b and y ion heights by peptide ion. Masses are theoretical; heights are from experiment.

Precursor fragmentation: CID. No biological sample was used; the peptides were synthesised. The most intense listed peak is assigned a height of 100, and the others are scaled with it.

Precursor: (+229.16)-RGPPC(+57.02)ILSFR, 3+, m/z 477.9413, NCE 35
175.119	29	y1
193.639	10	b1 2+
222.150	11	b2 2+
270.676	8	b3 2+
318.197	3	y5 2+
319.203	28	b4 2+
322.187	9	y2
386.271	12	b1
398.213	5	y6 2+
399.218	56	b5 2+
409.219	61	y3
443.293	14	b2
446.739	8	y7 2+
455.760	59	b6 2+
495.266	47	y8 2+
512.302	50	b7 2+
522.303	100	y4
523.776	45	y9 2+
555.818	95	b8 2+
629.352	65	b9 2+
635.388	60	y5
637.398	64	b4
795.418	21	y6
797.429	6	b5
892.471	17	y7
910.513	4	b6
989.524	9	y8
1046.545	3	y9
1110.629	3	b8

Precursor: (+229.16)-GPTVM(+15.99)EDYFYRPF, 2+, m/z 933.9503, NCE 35
802.884	50	b11 2+
860.439	12	b6
892.435	100	y6
975.465	38	b7

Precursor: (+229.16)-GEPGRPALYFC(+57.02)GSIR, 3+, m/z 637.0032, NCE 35
287.192	5	b1
288.203	1	y2
363.708	34	b5 2+
416.234	49	b2
432.257	4	y4
447.753	3	b7 2+
504.295	6	b8 2+
513.287	2	b3
570.308	10	b4
585.827	13	b9 2+
592.287	12	y5
659.361	12	b10 2+
670.351	2	y11 2+
726.410	3	b5
739.356	22	y6
747.388	100	y13 2+
767.887	12	b12 2+
811.909	47	y14 2+
867.945	12	b14 2+
902.419	17	y7
1015.503	5	y8
1086.540	2	y9
1183.593	34	y10

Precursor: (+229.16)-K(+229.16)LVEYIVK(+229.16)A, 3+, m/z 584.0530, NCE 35
294.218	10	b1 2+
350.760	19	b2 2+
400.294	29	b3 2+
447.313	20	y2
464.815	68	b4 2+
525.823	3	y7 2+
546.381	100	y3
587.428	1	b1
602.889	43	b6 2+
652.423	22	b7 2+
659.465	16	y4
700.512	2	b2
799.581	5	b3
822.529	17	y5
928.623	4	b4
951.571	13	y6
1050.640	3	y7
1091.687	3	b5
1163.724	2	y8
1204.771	3	b6
1303.839	2	b7

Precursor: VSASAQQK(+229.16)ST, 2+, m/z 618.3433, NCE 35
187.108	1	b2
258.145	1	b3
345.177	4	b4
410.740	7	y5 2+
416.214	13	b5
446.258	3	y6 2+
489.775	16	y7 2+
515.298	100	b8 2+
525.293	63	y8 2+
544.273	23	b6
558.814	62	b9 2+
564.355	64	y3
568.809	20	y9 2+
672.331	17	b7
692.414	57	y4
820.473	60	y5
891.510	21	y6
978.542	15	y7
1029.589	1	b8
1049.579	3	y8

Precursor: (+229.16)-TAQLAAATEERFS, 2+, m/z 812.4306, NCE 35
331.218	11	b1
384.680	2	y6 2+
402.255	14	b2
409.219	17	y3
420.198	1	y7 2+
530.314	43	b3
538.262	52	y4
643.398	34	b4
647.325	1	y12 2+
667.305	6	y5
686.375	100	b11 2+
714.435	45	b5
759.909	32	b12 2+
768.352	32	y6
785.472	38	b6
839.389	17	y7
856.509	34	b7
910.427	28	y8
957.557	16	b8
981.464	43	y9
1086.599	32	b9
1094.548	26	y10
1215.642	18	b10
1222.606	17	y11
1293.643	24	y12

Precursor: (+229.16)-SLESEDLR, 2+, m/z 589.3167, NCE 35
175.119	2	y1
288.203	67	y2
317.202	1	b1
403.230	2	y3
430.286	2	b2
559.329	7	b3
619.305	4	y5
646.361	1	b4
775.404	5	b5
861.431	1	y7
890.430	100	b6
1003.515	3	b7

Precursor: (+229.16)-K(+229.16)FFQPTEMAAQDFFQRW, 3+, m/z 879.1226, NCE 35
294.218	2	b1 2+
361.198	4	y2
367.752	5	b2 2+
441.286	21	b3 2+
449.714	12	y6 2+
489.257	6	y3
505.315	52	b4 2+
513.743	1	y7 2+
553.842	5	b5 2+
587.428	11	b1
604.366	26	b6 2+
636.325	14	y4
668.887	85	b7 2+
714.822	2	y11 2+
734.497	60	b2
765.346	2	y12 2+
769.926	100	b9 2+
783.394	71	y5
805.444	66	b10 2+
813.872	20	y13 2+
869.474	11	b11 2+
881.565	8	b3
898.421	28	y6
926.987	92	b12 2+
1000.521	17	b13 2+
1009.624	62	b4
1026.479	30	y7
1074.055	11	b14 2+
1097.516	51	y8
1138.085	12	b15 2+
1168.553	35	y9
1207.724	5	b6
1216.135	5	b16 2+
1299.594	21	y10
1336.767	6	b7
1428.636	8	y11
1467.807	3	b8
1529.684	4	y12
1538.844	2	b9
1609.881	5	b10
1626.737	24	y13
1737.940	1	b11
1754.796	2	y14

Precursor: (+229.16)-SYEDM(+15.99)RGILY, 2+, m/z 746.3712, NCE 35
295.165	1	y2
317.202	2	b1
480.266	2	b2
514.239	4	b6 2+
542.750	2	b7 2+
599.292	7	b8 2+
609.308	10	b3
621.372	2	y5
655.834	16	b9 2+
724.335	100	b4
768.407	47	y6
871.370	1	b5
883.434	4	y7
1012.477	1	y8
1175.540	2	y9

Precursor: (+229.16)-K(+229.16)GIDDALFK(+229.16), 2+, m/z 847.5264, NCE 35
376.276	19	y1
436.784	3	b4 2+
494.297	9	b5 2+
523.344	24	y2
529.816	4	b6 2+
586.358	8	b7 2+
587.428	22	b1
636.428	8	y3
644.450	5	b2
659.892	4	b8 2+
707.465	100	y4
757.534	8	b3
822.492	61	y5
872.561	63	b4
937.519	9	y6
987.588	90	b5
1050.603	2	y7
1058.625	7	b6
1107.625	25	y8
1171.709	14	b7
1318.777	17	b8

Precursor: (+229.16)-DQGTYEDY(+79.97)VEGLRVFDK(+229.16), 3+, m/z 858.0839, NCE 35
345.197	17	b1
376.276	63	y1
447.274	5	y5 2+
473.256	13	b2
491.303	6	y2
503.816	3	y6 2+
530.277	4	b3
532.327	55	y7 2+
596.848	7	y8 2+
631.325	6	b4
638.371	23	y3
646.382	6	y9 2+
737.440	22	y4
767.897	66	y10 2+
794.388	16	b5
825.411	100	y11 2+
889.932	2	y12 2+
893.541	2	y5
918.406	13	b13 2+
923.431	11	b6
967.940	11	b14 2+
971.464	12	y13 2+
1006.625	2	y6
1021.987	8	y14 2+
1038.458	33	b7
1041.475	20	b15 2+
1050.498	30	y15 2+
1063.646	4	y7
1098.988	85	b16 2+
1114.527	6	y16 2+
1192.689	2	y8
1281.487	5	b8
1291.757	1	y9
1380.556	3	b9
1509.598	7	b10
1566.620	2	b11
1679.704	1	b12
1835.805	1	b13

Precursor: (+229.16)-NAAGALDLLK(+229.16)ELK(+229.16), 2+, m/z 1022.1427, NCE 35
344.213	14	b1
376.276	17	y1
415.250	19	b2
486.287	20	b3
489.360	19	y2
543.309	19	b4
601.418	31	y6 2+
614.346	27	b5
618.402	14	y3
658.931	5	y7 2+
713.445	17	b10 2+
715.473	4	y8 2+
727.430	18	b6
750.992	4	y9 2+
777.966	31	b11 2+
779.503	7	y10 2+
815.021	5	y11 2+
834.508	15	b12 2+
842.457	100	b7
850.540	15	y12 2+
955.541	20	b8
975.660	37	y4
1068.625	15	b9
1088.744	23	y5
1201.828	96	y6
1316.855	30	y7
1425.883	13	b10
1429.939	17	y8
1500.977	6	y9
1554.926	18	b11
1557.998	23	y10
1629.035	13	y11
1668.010	14	b12
1700.072	8	y12